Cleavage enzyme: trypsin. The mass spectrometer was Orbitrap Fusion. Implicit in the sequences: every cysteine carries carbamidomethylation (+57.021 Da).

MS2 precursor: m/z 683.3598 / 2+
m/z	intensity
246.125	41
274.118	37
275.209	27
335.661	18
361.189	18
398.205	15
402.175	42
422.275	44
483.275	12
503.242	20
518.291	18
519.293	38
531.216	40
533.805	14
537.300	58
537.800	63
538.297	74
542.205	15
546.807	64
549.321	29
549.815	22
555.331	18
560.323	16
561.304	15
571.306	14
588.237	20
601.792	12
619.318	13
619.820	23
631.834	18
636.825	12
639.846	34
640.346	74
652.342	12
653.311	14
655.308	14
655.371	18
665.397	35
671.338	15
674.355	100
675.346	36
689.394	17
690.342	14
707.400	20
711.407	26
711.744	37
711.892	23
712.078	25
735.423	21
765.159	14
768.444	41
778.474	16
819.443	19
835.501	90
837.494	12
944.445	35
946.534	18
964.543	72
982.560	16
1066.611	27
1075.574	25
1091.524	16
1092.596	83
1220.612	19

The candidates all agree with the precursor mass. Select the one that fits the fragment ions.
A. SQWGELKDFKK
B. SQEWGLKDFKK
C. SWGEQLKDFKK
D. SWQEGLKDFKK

D = SWQEGLKDFKK.

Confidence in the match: 0.99
Matched peaks:
ion	m/z
a2	246.125
b2	274.118
y2	275.209
b3	402.175
y3	422.275
y4-18	519.293
b4	531.216
y4	537.300
y9-18(2+)	537.800
y9-17(2+)	538.297
y9(2+)	546.807
b5	588.237
b10-17(2+)	601.792
y10(2+)	639.846
y5	665.397
prec-18(2+)	674.355
y6	778.474
y7	835.501
b8	944.445
y8-18	946.534
y8	964.543
y9-17	1075.574
b9	1091.524
y9	1092.596